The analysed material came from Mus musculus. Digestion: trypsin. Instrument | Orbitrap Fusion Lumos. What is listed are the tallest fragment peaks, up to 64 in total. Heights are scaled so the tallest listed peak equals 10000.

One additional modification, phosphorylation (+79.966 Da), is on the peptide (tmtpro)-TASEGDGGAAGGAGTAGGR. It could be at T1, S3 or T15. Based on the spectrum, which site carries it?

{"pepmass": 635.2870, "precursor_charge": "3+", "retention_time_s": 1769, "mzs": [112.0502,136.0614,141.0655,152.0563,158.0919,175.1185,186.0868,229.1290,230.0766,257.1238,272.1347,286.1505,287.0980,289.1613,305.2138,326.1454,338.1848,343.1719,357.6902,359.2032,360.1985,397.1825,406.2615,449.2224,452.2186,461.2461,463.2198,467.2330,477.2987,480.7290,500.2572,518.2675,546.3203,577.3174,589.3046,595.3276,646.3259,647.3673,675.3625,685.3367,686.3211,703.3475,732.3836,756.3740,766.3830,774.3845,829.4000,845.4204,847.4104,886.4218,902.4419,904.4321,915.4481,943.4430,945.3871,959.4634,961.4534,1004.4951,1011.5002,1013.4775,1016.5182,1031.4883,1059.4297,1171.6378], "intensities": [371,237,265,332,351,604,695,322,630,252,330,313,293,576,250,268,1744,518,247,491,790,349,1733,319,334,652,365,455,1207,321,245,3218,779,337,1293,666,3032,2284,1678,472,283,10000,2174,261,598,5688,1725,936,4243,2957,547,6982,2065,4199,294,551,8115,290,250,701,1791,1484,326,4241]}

Placement on S3 fits b1 at 406.2615 and b2 at 477.2987; placement on T1 does not. A fit to y6 at 518.2675, y9 at 703.3475 and y10 at 774.3845 is obtained with S3 and not with T15. The site is S3, that is, (tmtpro)-TAS(ph)EGDGGAAGGAGTAGGR.

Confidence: secure
Marked peaks:
158.0919: y1-NH3
175.1185: y1
186.0868: int. GGA
230.0766: int. GDG
257.1238: int. GGAA
272.1347: y3-NH3
286.1505: y7-H2O(2+)
287.0980: int. GDGG
289.1613: y3
305.2138: whole tag
343.1719: y4-NH3
360.1985: y4
406.2615: b1
461.2461: y5
477.2987: b2
500.2572: y6-H2O
518.2675: y6
546.3203: b3-H3PO4
589.3046: y7
646.3259: y8
675.3625: b4-H3PO4
685.3367: y9-H2O
686.3211: y9-NH3
703.3475: y9
732.3836: b5-H3PO4
756.3740: y10-H2O
774.3845: y10
845.4204: y11
847.4104: b6-H3PO4
902.4419: y12
904.4321: b7-H3PO4
945.3871: b6
959.4634: y13
961.4534: b8-H3PO4
1059.4297: b8